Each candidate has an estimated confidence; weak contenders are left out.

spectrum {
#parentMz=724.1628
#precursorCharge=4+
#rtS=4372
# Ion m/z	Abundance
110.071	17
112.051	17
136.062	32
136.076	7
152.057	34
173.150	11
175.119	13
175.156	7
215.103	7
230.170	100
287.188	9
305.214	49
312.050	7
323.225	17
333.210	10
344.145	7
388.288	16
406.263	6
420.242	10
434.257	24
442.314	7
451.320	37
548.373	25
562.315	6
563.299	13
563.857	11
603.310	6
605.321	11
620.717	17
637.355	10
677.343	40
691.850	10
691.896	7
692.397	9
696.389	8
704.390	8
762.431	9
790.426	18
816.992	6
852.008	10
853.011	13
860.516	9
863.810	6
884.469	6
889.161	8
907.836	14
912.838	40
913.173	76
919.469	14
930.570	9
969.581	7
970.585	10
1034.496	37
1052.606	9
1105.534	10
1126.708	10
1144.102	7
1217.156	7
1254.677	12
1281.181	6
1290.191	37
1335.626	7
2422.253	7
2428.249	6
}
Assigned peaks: {"y1 +K(tmtpro)": 451.32, "y2++ +K(tmtpro)": 442.31, "y5 +GGE": 1126.71, "y5++": 563.86, "y9++": 930.57, "y9+++": 620.72, "y11++ +ED": 1052.61, "b1 +(tmtpro)-E": 434.26, "b2 +E": 563.30, "b3 +N": 677.34, "b4 +I": 790.43, "b5 +E": 919.47, "b6 +D": 1034.50, "b7 +A": 1105.53, "b9 +TE": 1335.63, "b10++ +K(tmtpro)": 884.47, "a1": 406.26, "a4": 762.43, "intact tag": 305.21}
Likeliest peptide: (tmtpro)-EENIEDATEK(tmtpro)GGEK(tmtpro)K(tmtpro)
Match probability: 99%
Modified residues: a TMTpro tag on the N-terminus, a TMTpro tag on K10, a TMTpro tag on K14 and a TMTpro tag on K15 | Calculated mass: 2892.6187 Da | Precursor mass error: +1.2 ppm | Intensity explained: 32% | Cleavages seen: 11 of 14 | Protein's organism: Homo sapiens | Measured neutral mass: 2892.622 Da | Order taken from the database: T8-E9, G11-E13

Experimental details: Organism(s): Homo sapiens. The peptides come from proteins digested with trypsin. Measured on Orbitrap Exploris 480 (HCD).